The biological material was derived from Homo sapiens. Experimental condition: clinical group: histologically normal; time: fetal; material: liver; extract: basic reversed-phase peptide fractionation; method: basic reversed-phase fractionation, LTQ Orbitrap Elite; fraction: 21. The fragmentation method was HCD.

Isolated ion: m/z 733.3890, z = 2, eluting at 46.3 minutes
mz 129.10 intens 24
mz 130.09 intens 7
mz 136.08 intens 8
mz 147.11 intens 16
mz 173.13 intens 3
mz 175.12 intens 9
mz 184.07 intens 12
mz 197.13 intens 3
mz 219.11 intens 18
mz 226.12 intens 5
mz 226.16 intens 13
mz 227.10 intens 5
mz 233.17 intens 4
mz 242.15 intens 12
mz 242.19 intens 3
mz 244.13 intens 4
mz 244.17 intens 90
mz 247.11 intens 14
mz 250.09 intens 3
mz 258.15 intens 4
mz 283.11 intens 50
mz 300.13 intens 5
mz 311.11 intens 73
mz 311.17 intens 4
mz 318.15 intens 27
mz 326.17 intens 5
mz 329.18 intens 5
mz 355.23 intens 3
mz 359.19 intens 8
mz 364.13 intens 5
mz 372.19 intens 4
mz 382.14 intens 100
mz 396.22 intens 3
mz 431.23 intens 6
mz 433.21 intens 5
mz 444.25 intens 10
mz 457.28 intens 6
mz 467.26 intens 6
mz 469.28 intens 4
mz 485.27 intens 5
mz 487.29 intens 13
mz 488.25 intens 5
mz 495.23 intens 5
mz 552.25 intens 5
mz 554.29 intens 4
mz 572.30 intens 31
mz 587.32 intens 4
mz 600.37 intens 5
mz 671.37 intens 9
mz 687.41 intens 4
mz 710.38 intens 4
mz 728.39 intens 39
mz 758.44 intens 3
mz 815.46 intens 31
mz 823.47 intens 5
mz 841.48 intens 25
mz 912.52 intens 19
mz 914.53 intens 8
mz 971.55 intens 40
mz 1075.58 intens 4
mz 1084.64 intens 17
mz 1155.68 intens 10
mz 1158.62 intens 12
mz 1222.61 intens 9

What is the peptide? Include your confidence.
M(+15.99)YALGVGASIKDPK (secure, 99%)

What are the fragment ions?
382.14 (b3) | 244.17 (y2) | 311.11 (b2) | 283.11 (a2) | 971.55 (y10) | 815.46 (y8) | 318.15 (b3-CH4SO) | 129.10 (y1-H2O) | 1084.64 (y11) | 147.11 (y1) | 247.11 (b2-CH4SO) | 226.16 (y2-H2O) | 487.29 (y4) | 242.15 (int. ALG) | 1158.62 (b12-CH4SO) | 1155.68 (y12) | 444.25 (int. SIKD) | 1222.61 (b12) | 359.19 (y3) | 914.53 (y9) | 136.08 (Imm-Y) | 130.09 (y1-NH3) | 431.23 (b4-CH4SO) | 600.37 (y5) | 488.25 (b5-CH4SO) | 495.23 (b4) | 364.13 (b3-H2O) | 552.25 (b5) | 329.18 (int. GASI) | 687.41 (y6) | 244.13 (int. KD) | 587.32 (b6-CH4SO) | 469.28 (y4-H2O) | 554.29 (b11++) | 242.19 (int. IK) | 758.44 (y7)

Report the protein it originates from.
Peroxisomal multifunctional enzyme type 2 (HSD17B4, P51659), residues 346 to 359.

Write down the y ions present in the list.
y1, y2, y3, y4, y5, y6, y7, y8, y9, y10, y11 and y12.

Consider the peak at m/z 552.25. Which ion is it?
The peak at m/z 552.25 is b5: the first 5 residues (MYALG), charge 1+.

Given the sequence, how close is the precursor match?
Calculated m/z 733.3896 implies an error of -0.8 ppm.